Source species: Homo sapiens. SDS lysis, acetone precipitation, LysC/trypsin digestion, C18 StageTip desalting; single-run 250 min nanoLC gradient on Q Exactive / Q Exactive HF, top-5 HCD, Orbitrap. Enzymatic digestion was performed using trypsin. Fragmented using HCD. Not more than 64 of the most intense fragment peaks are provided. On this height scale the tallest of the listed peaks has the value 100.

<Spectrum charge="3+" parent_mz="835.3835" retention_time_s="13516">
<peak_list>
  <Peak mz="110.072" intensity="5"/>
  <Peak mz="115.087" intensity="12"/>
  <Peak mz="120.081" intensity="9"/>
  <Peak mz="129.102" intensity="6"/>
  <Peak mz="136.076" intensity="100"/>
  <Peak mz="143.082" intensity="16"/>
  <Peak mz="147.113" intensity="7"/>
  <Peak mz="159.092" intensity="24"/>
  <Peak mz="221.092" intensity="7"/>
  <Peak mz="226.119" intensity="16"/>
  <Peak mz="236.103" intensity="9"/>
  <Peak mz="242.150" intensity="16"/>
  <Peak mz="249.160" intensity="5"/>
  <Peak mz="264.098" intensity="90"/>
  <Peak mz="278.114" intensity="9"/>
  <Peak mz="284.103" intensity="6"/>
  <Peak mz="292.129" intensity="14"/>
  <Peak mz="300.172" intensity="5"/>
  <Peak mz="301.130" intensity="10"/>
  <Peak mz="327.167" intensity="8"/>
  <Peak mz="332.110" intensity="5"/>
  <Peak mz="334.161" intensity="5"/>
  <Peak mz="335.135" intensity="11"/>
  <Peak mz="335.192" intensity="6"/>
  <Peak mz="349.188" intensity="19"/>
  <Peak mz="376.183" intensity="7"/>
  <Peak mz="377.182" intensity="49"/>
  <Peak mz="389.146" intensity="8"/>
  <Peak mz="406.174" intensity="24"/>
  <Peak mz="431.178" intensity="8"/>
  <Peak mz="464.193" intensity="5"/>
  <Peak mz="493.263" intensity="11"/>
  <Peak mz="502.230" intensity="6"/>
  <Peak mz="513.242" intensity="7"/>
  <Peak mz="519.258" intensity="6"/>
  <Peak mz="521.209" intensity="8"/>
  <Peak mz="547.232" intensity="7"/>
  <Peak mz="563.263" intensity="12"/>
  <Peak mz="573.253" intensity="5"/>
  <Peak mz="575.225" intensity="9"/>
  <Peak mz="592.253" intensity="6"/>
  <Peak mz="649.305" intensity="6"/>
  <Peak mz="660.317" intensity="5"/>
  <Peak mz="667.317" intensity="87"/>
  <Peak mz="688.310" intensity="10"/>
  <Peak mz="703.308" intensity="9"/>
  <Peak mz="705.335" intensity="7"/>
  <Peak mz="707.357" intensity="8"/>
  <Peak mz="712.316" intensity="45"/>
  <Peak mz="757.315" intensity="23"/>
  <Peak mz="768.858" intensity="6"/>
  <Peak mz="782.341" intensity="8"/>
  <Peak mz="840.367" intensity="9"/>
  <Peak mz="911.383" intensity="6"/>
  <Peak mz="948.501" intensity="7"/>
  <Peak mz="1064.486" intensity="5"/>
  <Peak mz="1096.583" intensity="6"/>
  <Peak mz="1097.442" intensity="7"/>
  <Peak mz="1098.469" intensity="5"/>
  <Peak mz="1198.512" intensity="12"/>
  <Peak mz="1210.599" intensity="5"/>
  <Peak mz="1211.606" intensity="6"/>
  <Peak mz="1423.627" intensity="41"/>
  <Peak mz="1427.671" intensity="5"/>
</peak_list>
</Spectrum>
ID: [Carbamyl]-GYIWNYGAIPQTWEDPGHNDK
Certainty: 99%
Lower-ranked matches: -
Modified residues: carbamylation on the N-terminus
Formula: C114H154N30O35
Calculated monoisotopic mass: 2503.1193 Da
Mass error: +3.7 ppm
Cleavages seen: 13 of 20
Protein's organism: Homo sapiens
Precursor neutral mass: 2503.129 Da
Order taken from the database: G1-Y2, N5-Y6, G7-A8, P10-Q11, T12-W13, P16-G17, N19-D20
Peak identities: [(147.11, "y1"), (376.18, "y3"), (513.24, "y4"), (667.32, "y6"), (334.16, "y6 2+"), (782.34, "y7"), (911.38, "y8"), (1198.51, "y10"), (1423.63, "y12"), (712.32, "y12 2+"), (768.86, "y13 2+"), (1064.49, "y18 2+"), (264.10, "b2"), (377.18, "b3"), (563.26, "b4"), (840.37, "b6"), (129.10, "y1-H2O"), (649.31, "y6-H2O"), (703.31, "y12-H2O 2+"), (236.10, "a2"), (349.19, "a3"), (221.09, "int. YG"), (226.12, "int. PQ"), (242.15, "int. GAI"), (278.11, "int. NY"), (292.13, "int. YGA"), (300.17, "int. IW"), (301.13, "int. WN"), (327.17, "int. PQT"), (335.14, "int. NYG"), (406.17, "int. NYGA"), (464.19, "int. WNY"), (521.21, "int. PGHND"), (757.32, "int. PQTWED"), (110.07, "Imm-H"), (136.08, "Imm-Y"), (159.09, "Imm-W")]